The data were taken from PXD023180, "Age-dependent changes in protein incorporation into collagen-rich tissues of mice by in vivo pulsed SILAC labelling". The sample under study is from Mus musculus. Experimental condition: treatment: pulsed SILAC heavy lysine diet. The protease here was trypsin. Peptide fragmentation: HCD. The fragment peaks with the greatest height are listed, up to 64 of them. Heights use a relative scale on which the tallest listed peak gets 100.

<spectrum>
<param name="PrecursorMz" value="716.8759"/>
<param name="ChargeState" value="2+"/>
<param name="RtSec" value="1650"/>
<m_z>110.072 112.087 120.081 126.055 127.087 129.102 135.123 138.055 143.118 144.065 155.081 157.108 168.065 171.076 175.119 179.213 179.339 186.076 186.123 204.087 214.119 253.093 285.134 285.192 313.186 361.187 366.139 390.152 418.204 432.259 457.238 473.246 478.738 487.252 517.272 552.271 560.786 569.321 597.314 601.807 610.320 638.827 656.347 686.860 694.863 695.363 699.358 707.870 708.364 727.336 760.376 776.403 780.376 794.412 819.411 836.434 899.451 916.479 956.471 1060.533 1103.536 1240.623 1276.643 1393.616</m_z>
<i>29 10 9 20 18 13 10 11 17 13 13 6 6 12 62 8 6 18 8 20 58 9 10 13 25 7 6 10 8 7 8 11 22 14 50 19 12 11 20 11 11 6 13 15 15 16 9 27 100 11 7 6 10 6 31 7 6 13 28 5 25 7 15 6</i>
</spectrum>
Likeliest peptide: GGVVFHYRPGSTR
Certainty: confident, 99%
Next best: none
Modifications: none
Chemical formula: C64H97N21O17
Mass error: +0.1 ppm
Share of listed intensity explained: 67%
Bonds covered: 7 of 12
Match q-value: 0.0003
Protein: Aggrecan core protein (Acan, Q61282)
Protein's organism: Mus musculus
Observed mass: 1431.737 Da
Residues the ladder does not order: G1-V3, P9-T12
Peak annotations: 110.072 imm. H | 112.087 imm. R-NH3 | 120.081 imm. F | 127.087 PG-CO internal | 155.081 PG internal | 157.108 y1-H2O | 175.119 y1 | 186.123 a3 | 214.119 b3 | 285.134 FH internal | 285.192 a4 | 313.186 b4 | 478.738 y8-NH3(2+) | 487.252 y8(2+) | 517.272 y5 | 552.271 y9-NH3(2+) | 560.786 y9(2+) | 569.321 a6 | 597.314 b6 | 601.807 y10-NH3(2+) | 610.320 y10(2+) | 656.347 y6-NH3 | 707.870 precursor-H2O(2+) | 708.364 precursor-NH3(2+) | 760.376 b7 | 819.411 y7-NH3 | 836.434 y7 | 899.451 b8-NH3 | 916.479 b8 | 956.471 y8-NH3 | 1103.536 y9-NH3 | 1240.623 b12-H2O